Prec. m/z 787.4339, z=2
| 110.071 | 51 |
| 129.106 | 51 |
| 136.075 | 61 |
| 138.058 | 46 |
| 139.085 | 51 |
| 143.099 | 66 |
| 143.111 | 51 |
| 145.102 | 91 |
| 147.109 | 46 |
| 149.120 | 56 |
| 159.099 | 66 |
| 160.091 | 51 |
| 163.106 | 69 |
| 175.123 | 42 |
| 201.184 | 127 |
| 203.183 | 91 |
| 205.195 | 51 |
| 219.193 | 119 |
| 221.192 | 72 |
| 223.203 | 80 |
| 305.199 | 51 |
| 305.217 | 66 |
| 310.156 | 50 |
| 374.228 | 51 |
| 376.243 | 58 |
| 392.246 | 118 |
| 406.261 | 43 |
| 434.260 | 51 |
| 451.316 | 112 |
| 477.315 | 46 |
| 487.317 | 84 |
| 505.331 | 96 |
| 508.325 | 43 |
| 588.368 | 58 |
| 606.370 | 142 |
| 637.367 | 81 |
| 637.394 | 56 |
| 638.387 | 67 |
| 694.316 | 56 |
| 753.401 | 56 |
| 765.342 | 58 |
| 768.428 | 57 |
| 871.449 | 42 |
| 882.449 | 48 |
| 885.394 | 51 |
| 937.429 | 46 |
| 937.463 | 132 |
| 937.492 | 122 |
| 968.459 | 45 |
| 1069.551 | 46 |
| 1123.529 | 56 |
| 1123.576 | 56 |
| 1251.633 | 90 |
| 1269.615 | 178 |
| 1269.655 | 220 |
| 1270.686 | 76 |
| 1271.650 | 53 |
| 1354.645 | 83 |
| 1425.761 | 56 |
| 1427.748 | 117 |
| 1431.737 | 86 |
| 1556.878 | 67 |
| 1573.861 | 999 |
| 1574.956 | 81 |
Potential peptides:
* [+304.2054]-SITTDDWK[+304.2054] - 98%
Modifications: an iTRAQ 8-plex tag on the N-terminus and an iTRAQ 8-plex tag on K8 | Formula: C56[13C]14H112N16[15N]2O22 | Monoisotopic mass: 1572.8609 Da | Error: -4.9 ppm | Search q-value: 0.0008 | Observed mass: 1572.853 Da
Marked peaks: 451.316 y1 | 637.394 y2 | 1069.551 y6 | 392.246 b1 | 505.331 b2 | 606.370 b3 | 937.492 b6 | 1123.576 b7 | 487.317 b2-H2O | 588.368 b3-H2O

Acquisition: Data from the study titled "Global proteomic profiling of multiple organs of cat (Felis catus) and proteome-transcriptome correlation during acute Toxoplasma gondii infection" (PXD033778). The sample derives from Felis catus. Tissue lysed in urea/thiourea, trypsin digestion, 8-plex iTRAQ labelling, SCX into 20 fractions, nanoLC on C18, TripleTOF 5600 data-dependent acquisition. Conditions of this sample: time: 7 days post-infection. Cleaved with trypsin. The experiment used TripleTOF 5600 as its mass spectrometer.